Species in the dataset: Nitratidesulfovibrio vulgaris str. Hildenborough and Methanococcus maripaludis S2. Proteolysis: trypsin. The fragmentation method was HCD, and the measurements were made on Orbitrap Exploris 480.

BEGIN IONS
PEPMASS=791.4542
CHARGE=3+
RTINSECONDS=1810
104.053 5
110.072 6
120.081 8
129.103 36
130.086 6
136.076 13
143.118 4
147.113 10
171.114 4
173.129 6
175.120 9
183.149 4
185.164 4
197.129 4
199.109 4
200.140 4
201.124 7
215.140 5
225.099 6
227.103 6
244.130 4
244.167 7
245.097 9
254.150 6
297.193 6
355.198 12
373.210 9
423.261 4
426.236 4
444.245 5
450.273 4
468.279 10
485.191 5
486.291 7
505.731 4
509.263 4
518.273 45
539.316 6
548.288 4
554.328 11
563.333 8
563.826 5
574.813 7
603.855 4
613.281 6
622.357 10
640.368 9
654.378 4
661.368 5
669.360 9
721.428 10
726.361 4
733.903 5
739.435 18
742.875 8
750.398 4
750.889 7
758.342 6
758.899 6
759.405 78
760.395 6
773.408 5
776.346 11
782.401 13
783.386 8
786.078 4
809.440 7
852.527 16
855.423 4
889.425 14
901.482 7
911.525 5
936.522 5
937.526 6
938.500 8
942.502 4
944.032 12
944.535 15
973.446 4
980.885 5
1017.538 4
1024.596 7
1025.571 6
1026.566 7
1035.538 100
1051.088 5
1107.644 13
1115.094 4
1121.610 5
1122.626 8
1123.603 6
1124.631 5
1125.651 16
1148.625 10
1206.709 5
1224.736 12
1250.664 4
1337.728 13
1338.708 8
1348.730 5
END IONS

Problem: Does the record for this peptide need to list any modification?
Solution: No.

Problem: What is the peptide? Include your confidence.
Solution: ASITLPAKEITVIPEEEKYLK
Est. probability: 99%
Alternatives: n/a

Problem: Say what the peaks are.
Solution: {"y1-H2O": 129.103, "y1-NH3": 130.086, "imm. Y": 136.076, "y1": 147.113, "internal-SI-CO": 173.129, "internal-IT-H2O": 197.129, "internal-PE-CO": 199.109, "internal-AK": 200.140, "internal-SI": 201.124, "internal-IT": 215.140, "internal-PE": 227.103, "a3": 244.167, "b3-H2O": 254.150, "internal-PAK": 297.193, "b4-H2O": 355.198, "b4": 373.210, "y3": 423.261, "internal-PAKE": 426.236, "b5-H2O": 468.279, "internal-PEEE": 485.191, "b5": 486.291, "y8-H2O++": 509.263, "y8++": 518.273, "internal-PAKEI": 539.316, "b11-H2O++": 554.328, "b11++": 563.333, "y9++": 574.813, "b12-H2O++": 603.855, "internal-PEEEK": 613.281, "internal-PAKEIT": 640.368, "b7": 654.378, "internal-PEEEKY": 776.346, "y6": 809.440, "b9": 911.525, "y7": 938.500, "y16++": 944.032, "y16++ iso1": 944.535, "y8-H2O": 1017.538, "b10": 1024.596, "y8": 1035.538, "y18++": 1051.088, "y19++": 1107.644, "b11": 1125.651, "y9": 1148.625, "b12-H2O": 1206.709, "b12": 1224.736, "y11": 1348.730}